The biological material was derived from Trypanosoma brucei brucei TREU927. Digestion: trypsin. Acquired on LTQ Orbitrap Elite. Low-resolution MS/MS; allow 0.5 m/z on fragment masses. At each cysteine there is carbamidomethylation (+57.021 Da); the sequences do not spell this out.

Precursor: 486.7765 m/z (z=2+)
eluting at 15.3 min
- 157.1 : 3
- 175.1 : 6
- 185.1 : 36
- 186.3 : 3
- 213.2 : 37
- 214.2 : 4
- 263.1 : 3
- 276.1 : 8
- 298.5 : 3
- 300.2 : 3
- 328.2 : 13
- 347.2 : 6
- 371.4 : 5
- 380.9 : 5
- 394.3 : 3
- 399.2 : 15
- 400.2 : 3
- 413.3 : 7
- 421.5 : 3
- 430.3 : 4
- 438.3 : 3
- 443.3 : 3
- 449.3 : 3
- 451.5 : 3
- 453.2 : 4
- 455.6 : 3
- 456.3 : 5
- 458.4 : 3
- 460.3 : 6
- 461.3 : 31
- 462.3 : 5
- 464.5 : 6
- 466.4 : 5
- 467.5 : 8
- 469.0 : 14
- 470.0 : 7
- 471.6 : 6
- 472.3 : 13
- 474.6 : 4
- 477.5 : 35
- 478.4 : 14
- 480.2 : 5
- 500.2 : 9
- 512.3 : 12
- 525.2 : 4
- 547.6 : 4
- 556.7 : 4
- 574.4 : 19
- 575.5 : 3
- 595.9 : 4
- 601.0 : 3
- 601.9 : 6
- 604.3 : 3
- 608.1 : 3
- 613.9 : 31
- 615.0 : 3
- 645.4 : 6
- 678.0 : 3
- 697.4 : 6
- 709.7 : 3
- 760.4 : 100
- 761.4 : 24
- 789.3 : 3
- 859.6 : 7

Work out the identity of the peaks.
* 175.1 = y1
* 276.1 = y2
* 347.2 = y3
* 461.3 = y4
* 574.4 = y5
* 645.4 = y6
* 760.4 = y7
* 859.6 = y8
* 213.2 = b2
* 328.2 = b3
* 399.2 = b4
* 512.3 = b5
* 697.4 = b7
* 157.1 = y1-H2O
* 443.3 = y4-H2O
* 185.1 = a2
* 300.2 = a3
* 477.5 = precursor-H2O 2+
* 400.2 = b4 M+1
* 462.3 = y4 M+1
* 575.5 = y5 M+1
* 761.4 = y7 M+1

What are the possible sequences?
IVDALNATR 99%